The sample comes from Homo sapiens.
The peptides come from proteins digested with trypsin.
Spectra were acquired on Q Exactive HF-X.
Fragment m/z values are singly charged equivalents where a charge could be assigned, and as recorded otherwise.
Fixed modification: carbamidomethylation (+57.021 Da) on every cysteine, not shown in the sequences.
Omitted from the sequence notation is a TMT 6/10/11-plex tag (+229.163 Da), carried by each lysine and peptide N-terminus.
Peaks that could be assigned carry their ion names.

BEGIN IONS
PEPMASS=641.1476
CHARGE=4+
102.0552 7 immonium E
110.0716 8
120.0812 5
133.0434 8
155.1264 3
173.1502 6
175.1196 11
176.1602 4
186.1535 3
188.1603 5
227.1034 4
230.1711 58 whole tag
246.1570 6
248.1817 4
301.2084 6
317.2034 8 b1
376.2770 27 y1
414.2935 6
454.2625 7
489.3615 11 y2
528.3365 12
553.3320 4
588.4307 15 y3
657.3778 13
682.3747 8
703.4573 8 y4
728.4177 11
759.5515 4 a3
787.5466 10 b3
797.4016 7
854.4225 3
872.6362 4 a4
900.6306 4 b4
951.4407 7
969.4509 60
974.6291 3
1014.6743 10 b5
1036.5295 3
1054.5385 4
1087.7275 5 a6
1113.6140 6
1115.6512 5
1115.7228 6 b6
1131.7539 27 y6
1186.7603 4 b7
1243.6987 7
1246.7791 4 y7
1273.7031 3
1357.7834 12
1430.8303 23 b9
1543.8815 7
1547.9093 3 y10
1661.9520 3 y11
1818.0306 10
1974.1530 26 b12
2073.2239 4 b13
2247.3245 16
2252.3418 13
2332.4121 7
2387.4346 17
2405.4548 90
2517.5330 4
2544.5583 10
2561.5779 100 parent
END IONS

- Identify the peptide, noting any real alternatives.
  SLKLNTAEDAKDVIK (prob. 99%)